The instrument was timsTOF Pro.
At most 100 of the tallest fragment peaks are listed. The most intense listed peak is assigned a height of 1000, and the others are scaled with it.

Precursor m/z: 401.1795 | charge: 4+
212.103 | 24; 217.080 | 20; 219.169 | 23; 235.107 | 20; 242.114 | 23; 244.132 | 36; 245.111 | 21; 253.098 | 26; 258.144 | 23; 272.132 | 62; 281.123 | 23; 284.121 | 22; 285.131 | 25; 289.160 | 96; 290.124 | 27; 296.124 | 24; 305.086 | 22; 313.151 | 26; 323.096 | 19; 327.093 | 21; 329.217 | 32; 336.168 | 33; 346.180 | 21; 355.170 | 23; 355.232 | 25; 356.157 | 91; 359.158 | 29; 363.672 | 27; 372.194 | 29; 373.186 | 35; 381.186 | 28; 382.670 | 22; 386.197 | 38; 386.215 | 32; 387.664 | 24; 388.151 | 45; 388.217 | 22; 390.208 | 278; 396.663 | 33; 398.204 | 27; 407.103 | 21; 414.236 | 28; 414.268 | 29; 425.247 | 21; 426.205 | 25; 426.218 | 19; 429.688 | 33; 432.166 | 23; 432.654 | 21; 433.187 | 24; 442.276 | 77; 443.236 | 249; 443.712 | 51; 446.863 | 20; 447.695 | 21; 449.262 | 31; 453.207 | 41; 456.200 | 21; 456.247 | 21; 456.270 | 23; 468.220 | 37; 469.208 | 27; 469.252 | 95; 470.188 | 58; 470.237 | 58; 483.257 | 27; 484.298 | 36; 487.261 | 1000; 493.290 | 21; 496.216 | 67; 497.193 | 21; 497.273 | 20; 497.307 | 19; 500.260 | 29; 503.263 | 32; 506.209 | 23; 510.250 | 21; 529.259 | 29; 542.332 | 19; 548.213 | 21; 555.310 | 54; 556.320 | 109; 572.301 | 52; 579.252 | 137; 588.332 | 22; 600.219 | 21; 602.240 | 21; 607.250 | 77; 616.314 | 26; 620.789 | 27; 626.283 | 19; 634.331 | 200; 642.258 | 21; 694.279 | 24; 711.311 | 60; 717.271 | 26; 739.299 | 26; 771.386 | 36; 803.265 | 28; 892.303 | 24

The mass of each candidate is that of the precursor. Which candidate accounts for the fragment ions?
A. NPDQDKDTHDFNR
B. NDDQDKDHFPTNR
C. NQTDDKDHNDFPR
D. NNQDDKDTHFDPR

Chosen: B (NDDQDKDHFPTNR).

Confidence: almost certain
Assignments:
289.160	y2
390.208	y3
487.261	y4
244.132	y4++
634.331	y5
771.386	y6
386.197	y6++
443.712	y7++
272.132	y2-NH3
372.194	y3-H2O
373.186	y3-NH3
469.252	y4-H2O
470.237	y4-NH3
616.314	y5-H2O
620.789	y10-NH3++
327.093	b3-H2O
285.131	internal-HF
313.151	internal-PTN
359.158	internal-DKD
381.186	internal-KDH
496.216	internal-DKDH